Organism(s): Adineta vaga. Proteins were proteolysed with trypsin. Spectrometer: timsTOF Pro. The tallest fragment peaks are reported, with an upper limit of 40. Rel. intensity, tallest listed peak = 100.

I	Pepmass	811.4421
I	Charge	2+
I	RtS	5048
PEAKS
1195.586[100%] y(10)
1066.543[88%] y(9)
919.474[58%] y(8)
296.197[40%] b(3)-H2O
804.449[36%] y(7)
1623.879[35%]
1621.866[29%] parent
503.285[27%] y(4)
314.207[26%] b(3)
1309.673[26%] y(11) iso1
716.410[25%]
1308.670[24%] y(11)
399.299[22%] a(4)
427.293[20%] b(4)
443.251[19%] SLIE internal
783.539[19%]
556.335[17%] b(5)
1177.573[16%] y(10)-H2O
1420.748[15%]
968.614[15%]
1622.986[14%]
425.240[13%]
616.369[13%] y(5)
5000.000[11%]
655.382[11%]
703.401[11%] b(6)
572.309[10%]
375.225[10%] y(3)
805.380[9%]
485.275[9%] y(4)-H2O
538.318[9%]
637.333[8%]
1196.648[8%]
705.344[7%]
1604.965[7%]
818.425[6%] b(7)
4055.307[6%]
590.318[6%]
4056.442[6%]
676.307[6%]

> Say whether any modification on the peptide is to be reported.
None.

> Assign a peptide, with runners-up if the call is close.
LSLIEFDSTIQDLK, secure

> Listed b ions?
b3, b4, b5, b6 and b7.

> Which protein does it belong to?
Cleavage and polyadenylation specificity factor subunit 1 (JYZ213_LOCUS6484, A0A813ULG2, Adineta steineri), residues 87 to 100; the same sequence is also encoded elsewhere (other genes: 4).

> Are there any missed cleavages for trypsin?
None were missed.

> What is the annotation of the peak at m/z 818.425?
Assignment for m/z 818.425: b(7), i.e. the first 7 residues (LSLIEFD), charge 1+.